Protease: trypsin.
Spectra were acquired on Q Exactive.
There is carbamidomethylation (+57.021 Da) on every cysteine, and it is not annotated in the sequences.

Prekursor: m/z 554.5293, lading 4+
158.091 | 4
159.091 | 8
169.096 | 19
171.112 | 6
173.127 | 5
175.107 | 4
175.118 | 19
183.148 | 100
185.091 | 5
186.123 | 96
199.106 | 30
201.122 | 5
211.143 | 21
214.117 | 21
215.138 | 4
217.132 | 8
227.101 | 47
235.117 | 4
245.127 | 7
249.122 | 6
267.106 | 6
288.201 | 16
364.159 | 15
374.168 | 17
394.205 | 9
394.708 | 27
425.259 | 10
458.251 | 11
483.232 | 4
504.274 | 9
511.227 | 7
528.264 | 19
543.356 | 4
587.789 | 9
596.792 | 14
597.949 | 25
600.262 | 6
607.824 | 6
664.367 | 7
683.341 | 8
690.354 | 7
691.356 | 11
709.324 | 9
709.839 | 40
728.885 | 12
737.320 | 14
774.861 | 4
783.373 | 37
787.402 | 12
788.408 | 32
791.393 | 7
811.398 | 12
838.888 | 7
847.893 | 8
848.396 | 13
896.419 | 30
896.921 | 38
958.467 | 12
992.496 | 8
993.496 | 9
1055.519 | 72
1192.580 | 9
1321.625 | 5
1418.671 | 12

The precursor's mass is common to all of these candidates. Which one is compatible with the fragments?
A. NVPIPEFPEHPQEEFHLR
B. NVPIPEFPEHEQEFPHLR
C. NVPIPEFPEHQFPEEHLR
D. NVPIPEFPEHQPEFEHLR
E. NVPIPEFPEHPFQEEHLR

Pick E, NVPIPEFPEHPFQEEHLR. The number of matched b and y ions is 16 for A, 15 for B, 16 for C, 15 for D and 18 for E.

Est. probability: 99%
Annotation:
mz,ion
158.09,y_1-NH3
175.12,y_1
183.15,int PI-CO
186.12,a_2
199.11,int PE-CO
211.14,int PI
214.12,b_2
217.13,int FP-CO
227.10,int PE
235.12,int HP
245.13,int FP
267.11,int EH
288.20,y_2
364.16,int PEH
374.17,int PEF
425.26,y_3
504.27,b_5-NH3
511.23,int FPEH
528.26,y_8 2+
587.79,y_9-H2O 2+
596.79,y_9 2+
597.95,y_14 3+
600.26,int PEFPE
683.34,y_5
709.84,y_11 2+
737.32,int PEFPEH
774.86,y_12-NH3 2+
783.37,y_12 2+
811.40,y_6
838.89,y_13-H2O 2+
847.89,y_13 2+
848.40,y_13 2+ M+1
896.42,y_14 2+
896.92,y_14 2+ M+1
958.47,y_7
1055.52,y_8
1192.58,y_9
1321.63,y_10
1418.67,y_11